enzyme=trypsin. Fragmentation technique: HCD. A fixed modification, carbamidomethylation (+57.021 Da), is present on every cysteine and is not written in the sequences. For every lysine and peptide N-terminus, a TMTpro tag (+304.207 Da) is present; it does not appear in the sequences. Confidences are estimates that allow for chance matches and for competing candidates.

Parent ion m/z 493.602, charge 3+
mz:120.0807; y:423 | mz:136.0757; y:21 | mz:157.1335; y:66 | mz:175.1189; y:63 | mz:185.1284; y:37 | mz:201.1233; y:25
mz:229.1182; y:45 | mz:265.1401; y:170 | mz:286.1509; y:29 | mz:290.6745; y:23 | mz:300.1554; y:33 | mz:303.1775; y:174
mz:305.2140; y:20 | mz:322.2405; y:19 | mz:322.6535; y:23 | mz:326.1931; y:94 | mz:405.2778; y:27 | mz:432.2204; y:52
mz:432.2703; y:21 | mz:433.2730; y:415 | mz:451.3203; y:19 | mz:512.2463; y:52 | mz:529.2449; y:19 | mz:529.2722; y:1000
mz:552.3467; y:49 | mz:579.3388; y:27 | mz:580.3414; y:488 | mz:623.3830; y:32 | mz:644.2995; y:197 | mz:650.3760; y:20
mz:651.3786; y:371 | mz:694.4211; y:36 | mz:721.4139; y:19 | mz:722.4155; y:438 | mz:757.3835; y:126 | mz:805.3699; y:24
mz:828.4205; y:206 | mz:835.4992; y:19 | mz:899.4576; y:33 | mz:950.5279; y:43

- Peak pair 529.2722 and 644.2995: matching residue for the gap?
  Taking the difference yields 115.0273, in agreement with aspartate (D), residue mass 115.0269.

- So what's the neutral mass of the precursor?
  Applying (m/z − 1.00728) × 3 yields 1477.784 Da.

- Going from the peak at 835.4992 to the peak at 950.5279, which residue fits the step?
  Peak-to-peak difference 115.0287; matches aspartate (D), residue mass 115.0269.

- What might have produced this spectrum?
  1. QFAALDPEQR | 99%

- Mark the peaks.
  {"120.0807": "immonium F", "157.1335": "AL-CO internal", "175.1189": "y1", "185.1284": "AL internal", "201.1233": "LD-CO internal", "229.1182": "LD internal", "265.1401": "y4^2+", "286.1509": "y2-NH3", "300.1554": "ALD internal", "303.1775": "y2", "305.2140": "cleaved tag", "322.6535": "y5^2+", "405.2778": "a1", "432.2204": "y3", "433.2730": "b1", "512.2463": "y4-NH3", "529.2722": "y4", "552.3467": "a2", "580.3414": "b2", "623.3830": "a3", "644.2995": "y5", "651.3786": "b3", "694.4211": "a4", "722.4155": "b4", "757.3835": "y6", "828.4205": "y7", "835.4992": "b5", "899.4576": "y8", "950.5279": "b6"}

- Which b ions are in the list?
  b1, b2, b3, b4, b5 and b6.

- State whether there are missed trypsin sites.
  Zero missed sites.